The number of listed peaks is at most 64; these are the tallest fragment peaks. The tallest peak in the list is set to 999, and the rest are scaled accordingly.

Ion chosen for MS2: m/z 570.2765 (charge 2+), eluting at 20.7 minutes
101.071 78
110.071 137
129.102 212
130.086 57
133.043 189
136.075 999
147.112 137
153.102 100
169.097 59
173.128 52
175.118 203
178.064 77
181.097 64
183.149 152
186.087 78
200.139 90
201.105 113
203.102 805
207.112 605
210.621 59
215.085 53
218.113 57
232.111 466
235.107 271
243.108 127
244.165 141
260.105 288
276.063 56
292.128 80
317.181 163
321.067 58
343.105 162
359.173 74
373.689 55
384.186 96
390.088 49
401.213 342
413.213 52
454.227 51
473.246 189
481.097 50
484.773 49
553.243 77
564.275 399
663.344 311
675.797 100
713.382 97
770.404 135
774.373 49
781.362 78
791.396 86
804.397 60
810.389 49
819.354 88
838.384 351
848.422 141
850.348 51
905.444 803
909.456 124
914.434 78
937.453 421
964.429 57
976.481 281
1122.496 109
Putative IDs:
#1 YAGGQVYPER, 99%
PTMs: none | Chemical formula: C51H74N14O16 | Calculated monoisotopic mass: 1138.5407 Da | Mass error: -2.0 ppm | Matched intensity: 44% | Measured neutral mass: 1138.538 Da | Termini: one end was not made by the enzyme | Order not fixed by the main ion series: P8-E9
Interpreted peaks: 101.071: immonium Q | 136.075: immonium Y | 175.118: y1 | 186.087: GQ internal | 207.112: a2 | 235.107: b2 | 243.108: GGQ internal | 292.128: b3 | 384.186: y3-NH3 | 401.213: y3 | 564.275: y4 | 663.344: y5 | 774.373: y6-NH3 | 791.396: y6 | 848.422: y7 | 905.444: y8 | 976.481: y9

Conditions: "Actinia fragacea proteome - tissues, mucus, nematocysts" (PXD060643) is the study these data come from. Source organism: Actinia fragacea. Proteolytic enzyme: trypsin. Instrument: Q Exactive HF, HCD.